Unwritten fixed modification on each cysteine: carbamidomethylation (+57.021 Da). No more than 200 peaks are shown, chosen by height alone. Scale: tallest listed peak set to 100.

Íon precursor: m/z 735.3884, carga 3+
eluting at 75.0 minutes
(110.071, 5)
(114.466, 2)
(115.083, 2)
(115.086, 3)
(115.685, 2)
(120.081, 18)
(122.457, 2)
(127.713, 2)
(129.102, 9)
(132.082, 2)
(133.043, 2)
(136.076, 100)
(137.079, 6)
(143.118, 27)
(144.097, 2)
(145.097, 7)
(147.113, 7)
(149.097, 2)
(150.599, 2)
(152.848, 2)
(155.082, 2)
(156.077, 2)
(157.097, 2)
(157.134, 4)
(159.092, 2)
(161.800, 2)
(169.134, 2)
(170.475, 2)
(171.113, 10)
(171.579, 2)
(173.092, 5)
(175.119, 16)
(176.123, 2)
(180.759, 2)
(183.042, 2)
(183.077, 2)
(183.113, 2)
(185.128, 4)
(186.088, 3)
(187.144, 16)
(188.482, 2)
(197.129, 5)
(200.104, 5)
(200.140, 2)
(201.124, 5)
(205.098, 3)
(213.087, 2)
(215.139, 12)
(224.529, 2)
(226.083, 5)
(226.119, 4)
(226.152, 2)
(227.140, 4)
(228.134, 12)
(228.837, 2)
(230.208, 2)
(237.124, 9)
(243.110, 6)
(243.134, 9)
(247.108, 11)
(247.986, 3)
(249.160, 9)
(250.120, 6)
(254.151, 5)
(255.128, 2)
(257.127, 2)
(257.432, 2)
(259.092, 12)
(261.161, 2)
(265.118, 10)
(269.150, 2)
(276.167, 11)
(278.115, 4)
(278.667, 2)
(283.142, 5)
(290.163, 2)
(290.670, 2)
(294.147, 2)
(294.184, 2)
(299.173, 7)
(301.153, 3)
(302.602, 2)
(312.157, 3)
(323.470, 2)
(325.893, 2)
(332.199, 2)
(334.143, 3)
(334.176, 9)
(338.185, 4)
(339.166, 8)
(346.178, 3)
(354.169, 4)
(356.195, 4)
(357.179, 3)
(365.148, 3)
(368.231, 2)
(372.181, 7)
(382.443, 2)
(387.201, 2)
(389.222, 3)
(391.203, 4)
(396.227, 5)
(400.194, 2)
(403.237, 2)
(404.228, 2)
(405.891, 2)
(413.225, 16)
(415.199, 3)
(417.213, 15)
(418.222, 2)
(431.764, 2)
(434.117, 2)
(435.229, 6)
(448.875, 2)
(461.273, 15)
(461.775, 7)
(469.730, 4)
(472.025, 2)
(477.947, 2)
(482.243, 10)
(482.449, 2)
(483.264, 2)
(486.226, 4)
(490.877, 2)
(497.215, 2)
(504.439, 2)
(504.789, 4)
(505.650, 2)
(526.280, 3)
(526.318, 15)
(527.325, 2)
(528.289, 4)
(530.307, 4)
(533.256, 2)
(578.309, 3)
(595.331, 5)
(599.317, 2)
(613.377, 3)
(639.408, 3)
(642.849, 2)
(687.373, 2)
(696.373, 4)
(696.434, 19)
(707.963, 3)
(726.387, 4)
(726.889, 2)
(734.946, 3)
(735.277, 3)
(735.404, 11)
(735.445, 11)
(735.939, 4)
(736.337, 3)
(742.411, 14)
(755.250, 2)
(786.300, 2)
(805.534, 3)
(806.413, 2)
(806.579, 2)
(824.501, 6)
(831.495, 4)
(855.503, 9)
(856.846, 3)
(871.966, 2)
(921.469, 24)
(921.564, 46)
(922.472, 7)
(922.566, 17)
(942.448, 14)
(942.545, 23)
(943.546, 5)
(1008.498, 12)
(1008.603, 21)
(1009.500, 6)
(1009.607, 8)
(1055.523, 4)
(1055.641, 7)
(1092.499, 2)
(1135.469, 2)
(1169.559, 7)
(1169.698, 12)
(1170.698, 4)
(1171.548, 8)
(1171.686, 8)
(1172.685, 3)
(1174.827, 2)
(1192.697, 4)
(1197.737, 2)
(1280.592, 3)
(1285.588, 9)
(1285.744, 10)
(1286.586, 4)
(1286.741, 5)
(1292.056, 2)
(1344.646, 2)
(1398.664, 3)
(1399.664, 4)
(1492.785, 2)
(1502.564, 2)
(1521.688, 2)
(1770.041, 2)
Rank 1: GLYTIEELNYSPQGILHTR
Assignment confidence: good
Alternative assignments: nothing close
Molecular formula: C99H154N26O31 | Precursor error: +7.3 ppm | Explained intensity: 22% | Source protein: Aldehyde oxidase (AOX1, Q06278) | Residues: 1213-1231 | Organism: Homo sapiens | Measured neutral mass: 2203.143 Da | Residues the ladder does not order: G1-L2, T4-L16
Interpreted peaks: 110.071 immonium H | 136.076 immonium Y | 137.079 immonium Y iso1 | 143.118 a2+ | 171.113 b2+ | 175.119 y1+ | 176.123 y1+ iso1 | 276.167 y2+ | 283.142 PQG internal | 299.173 QGI internal | 334.176 b3+ | 339.166 ELN-H2O internal | 357.179 ELN internal | 365.148 NYS internal | 396.227 PQGI internal | 404.228 y7-NH3++ | 413.225 y3+ | 417.213 b4-H2O+

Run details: Derived from Homo sapiens. The sample: clinical group: histologically normal; time: adult; material: adrenal gland; extract: SDS-PAGE gel protein fractionation; method: gel fractionation, LTQ Orbitrap Elite; fraction: 06. Ion dissociation was performed by HCD.